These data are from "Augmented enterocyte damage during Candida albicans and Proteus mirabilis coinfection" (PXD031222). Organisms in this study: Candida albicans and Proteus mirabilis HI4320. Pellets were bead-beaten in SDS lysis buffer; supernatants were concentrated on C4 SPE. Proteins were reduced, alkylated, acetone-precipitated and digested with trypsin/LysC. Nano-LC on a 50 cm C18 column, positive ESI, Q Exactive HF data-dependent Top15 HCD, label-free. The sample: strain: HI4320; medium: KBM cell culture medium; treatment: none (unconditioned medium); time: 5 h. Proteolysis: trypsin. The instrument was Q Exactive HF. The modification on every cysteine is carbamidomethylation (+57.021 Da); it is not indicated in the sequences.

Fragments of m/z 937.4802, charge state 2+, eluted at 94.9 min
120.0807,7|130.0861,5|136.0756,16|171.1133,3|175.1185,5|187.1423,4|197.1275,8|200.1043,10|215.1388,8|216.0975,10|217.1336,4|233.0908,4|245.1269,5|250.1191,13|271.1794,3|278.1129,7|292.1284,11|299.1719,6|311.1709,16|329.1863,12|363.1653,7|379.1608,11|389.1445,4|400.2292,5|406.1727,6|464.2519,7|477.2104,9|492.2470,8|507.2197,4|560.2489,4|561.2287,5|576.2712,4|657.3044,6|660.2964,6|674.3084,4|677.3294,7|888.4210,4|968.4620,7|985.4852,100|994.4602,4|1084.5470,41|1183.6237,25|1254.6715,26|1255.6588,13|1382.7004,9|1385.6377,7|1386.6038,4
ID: ITNYQAVVPSTWNAGPR
P(correct): 99%
Modifications: none | Elemental formula: C84H128N24O25 | Theoretical neutral mass: 1872.9482 Da | Precursor error: -1.3 ppm | Matched intensity: 81% | Bonds covered: 10 of 16 | Neutral mass: 1872.946 Da | Order taken from the database: I1-T2, S10-N13, A14-P16
Assignments: [(985.4852, "y9"), (1084.5470, "y10"), (1254.6715, "y12"), (1183.6237, "y11"), (311.1709, "b3-H2O"), (136.0756, "immonium Y"), (250.1191, "int. NY-CO"), (329.1863, "b3"), (292.1284, "int. YQ"), (379.1608, "int. TNY"), (216.0975, "int. TN"), (200.1043, "int. QA"), (1382.7004, "y13"), (477.2104, "int. NYQA"), (197.1275, "b2-H2O"), (492.2470, "b4"), (215.1388, "b2"), (464.2519, "a4"), (968.4620, "y9-NH3"), (278.1129, "int. NY"), (363.1653, "int. YQA"), (299.1719, "int. QAV"), (406.1727, "int. NYQ"), (400.2292, "y4"), (175.1185, "y1"), (888.4210, "y8"), (507.2197, "int. TNYQ"), (674.3084, "b6-NH3"), (187.1423, "a2"), (171.1133, "int. AV")]